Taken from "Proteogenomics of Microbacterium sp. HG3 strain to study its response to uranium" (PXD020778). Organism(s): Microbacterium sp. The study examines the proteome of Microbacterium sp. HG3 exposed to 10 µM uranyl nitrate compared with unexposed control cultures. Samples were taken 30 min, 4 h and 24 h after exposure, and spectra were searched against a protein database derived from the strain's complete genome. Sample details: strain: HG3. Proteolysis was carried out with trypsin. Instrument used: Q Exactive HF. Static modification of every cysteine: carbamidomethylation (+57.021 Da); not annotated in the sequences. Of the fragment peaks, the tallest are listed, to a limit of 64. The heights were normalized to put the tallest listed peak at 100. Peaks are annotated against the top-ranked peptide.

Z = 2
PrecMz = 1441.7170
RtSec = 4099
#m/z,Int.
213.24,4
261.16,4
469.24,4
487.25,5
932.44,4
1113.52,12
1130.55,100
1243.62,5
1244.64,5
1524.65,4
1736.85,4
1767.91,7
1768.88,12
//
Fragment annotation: 261.16 [y3 +GGK] | 932.44 [y9] | 1130.55 [y11 +PT] | 1243.62 [y12 +I] | 1767.91 [y17] | 487.25 [b6] | 1113.52 [y11-NH3] | 469.24 [b6-H2O]
Best hit: GSASAIISANGGEPENALIPTNTNEVNGGK - weak